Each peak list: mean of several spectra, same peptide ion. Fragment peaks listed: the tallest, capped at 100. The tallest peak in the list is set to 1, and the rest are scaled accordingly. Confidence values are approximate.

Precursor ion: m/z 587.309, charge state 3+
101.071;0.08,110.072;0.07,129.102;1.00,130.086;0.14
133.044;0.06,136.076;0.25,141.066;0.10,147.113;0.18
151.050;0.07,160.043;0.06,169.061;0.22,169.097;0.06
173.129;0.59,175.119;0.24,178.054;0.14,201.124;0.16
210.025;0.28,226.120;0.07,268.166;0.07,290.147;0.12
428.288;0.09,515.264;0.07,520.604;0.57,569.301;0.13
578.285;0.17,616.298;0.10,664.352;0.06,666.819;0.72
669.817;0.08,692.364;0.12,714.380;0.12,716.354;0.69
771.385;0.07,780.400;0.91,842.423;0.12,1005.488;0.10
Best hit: TVKVTNVGRPSMAEDR
Estimated confidence: 0.90
Next best: none close
Mods: none | Molecular formula: C72H126N24O25S | Bonds covered: 6 of 15
Assignments: 173.129 is a2, 175.119 is y1, 201.124 is b2, 290.147 is y2, 428.288 is b4, 520.604 is y14^3, 616.298 is y11^2, 666.819 is y12^2, 716.354 is y13^2, 780.400 is y14^2

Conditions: Sampled organism(s): Escherichia coli. The technique used to fragment the peptides was HCD.